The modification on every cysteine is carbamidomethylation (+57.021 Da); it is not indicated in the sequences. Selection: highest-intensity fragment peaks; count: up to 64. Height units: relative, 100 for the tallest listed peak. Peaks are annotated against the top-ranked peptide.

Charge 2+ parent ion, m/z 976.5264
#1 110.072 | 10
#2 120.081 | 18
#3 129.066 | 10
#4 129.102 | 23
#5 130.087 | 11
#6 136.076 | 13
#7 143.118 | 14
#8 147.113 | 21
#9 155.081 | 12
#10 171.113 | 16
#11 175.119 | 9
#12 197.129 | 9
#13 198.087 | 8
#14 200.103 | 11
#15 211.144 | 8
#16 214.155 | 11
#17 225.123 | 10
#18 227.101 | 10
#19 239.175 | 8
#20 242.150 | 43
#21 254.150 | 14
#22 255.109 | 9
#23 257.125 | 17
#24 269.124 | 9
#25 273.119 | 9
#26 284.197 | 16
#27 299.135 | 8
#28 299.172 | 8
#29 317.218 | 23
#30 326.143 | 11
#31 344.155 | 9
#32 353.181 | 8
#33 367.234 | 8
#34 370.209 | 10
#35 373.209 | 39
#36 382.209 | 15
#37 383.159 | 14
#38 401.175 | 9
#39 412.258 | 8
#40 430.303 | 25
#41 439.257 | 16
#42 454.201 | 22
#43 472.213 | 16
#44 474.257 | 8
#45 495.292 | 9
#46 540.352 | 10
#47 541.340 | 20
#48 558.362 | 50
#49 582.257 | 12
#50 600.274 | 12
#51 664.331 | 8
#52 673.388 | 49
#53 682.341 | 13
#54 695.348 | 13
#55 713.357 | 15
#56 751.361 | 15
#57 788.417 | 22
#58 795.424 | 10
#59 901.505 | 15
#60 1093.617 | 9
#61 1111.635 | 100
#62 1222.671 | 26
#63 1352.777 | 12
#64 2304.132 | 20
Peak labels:
  129.07 b2
  129.10 y1-H2O
  130.09 y1-NH3
  143.12 int. IG-CO
  147.11 y1
  171.11 int. IG
  200.10 int. AQ
  211.14 int. PL
  214.16 int. QL-CO
  242.15 int. QL
  255.11 b4-H2O
  257.13 int. GAQ
  273.12 b4
  284.20 int. IGL
  299.17 int. QIG
  317.22 y3
  326.14 b5-H2O
  344.16 b5
  370.21 int. QLQ
  401.18 b6
  412.26 int. QIGL
  430.30 y4
  439.26 int. PLLD
  454.20 b7-H2O
  472.21 b7
  541.34 y5-NH3
  558.36 y5
  582.26 b8-H2O
  600.27 b8
  673.39 y6
  682.34 int. PLLDN[Deamidated]Q
  695.35 b9-H2O
  713.36 b9
  788.42 y7
  901.51 y8
  1093.62 y10-H2O
  1111.64 y10
  1222.67 y11-NH3
  1352.78 y12
Candidate peptides:
  AGGSAGAQLQPLLDN[Deamidated]QIGLK, probability 0.99
PTMs: deamidation on N15
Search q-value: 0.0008

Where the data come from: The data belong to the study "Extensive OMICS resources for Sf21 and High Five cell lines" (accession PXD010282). Organisms in this study: Spodoptera frugiperda and Trichoplusia ni. Experimental condition: strain: Sf21; material: cells; extract: tryptic peptides, high pH reversed-phase prefractionated; method: MaxQuant Andromeda peak list, HCD FTMS. Digest: trypsin. The software merged each recognised isotope cluster into one peak at charge 1.